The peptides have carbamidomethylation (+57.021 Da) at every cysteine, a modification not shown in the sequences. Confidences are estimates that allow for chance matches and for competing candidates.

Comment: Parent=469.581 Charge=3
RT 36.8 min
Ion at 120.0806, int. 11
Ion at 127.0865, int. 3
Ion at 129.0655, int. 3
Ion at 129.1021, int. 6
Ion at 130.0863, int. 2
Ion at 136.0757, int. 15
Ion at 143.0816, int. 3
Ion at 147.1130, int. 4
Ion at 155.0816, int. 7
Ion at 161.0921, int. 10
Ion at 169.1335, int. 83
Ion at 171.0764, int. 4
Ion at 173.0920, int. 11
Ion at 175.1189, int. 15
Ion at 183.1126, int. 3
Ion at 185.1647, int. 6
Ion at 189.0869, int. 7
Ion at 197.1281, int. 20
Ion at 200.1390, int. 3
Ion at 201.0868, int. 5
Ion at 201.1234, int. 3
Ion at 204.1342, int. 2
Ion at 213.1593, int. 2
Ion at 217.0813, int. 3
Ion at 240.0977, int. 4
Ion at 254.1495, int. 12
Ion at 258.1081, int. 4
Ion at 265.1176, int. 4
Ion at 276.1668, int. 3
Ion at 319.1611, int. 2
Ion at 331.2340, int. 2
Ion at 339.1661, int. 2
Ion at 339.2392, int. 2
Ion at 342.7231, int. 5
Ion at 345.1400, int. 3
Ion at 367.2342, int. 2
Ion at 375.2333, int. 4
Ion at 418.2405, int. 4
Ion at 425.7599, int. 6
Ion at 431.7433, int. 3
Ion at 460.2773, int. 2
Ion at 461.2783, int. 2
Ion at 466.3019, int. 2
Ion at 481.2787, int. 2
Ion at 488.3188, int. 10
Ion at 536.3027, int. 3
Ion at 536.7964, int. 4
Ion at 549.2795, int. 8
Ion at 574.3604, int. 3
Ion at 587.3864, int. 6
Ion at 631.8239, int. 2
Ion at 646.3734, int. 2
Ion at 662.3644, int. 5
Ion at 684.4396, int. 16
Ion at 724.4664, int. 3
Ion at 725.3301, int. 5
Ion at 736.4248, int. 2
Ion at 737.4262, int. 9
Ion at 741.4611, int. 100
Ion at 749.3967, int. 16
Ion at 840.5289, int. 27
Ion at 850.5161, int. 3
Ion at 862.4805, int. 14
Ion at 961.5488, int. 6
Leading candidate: TSEQVLSLMKDR [99%]
Modifications: none; Elemental formula: C58H103N17O21S; Stretches of unproven order: T1-S2, E3-Q4, K10-D11
Labelled peaks: 161.0921 a2; 171.0764 b2-H2O; 175.1189 y1; 189.0869 b2; 418.2405 y3; 431.7433 y7^2; 481.2787 y8^2; 536.3027 y9-H2O^2; 536.7964 y9-NH3^2; 549.2795 y4; 662.3644 y5; 749.3967 y6; 862.4805 y7; 961.5488 y8

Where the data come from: Experimental condition: organism: Metallosphaera javensis; material: whole cells; treatment: none (host monoculture). Digestion of the proteins employed trypsin. The instrument was Orbitrap Exploris 480, and the fragmentation method was HCD.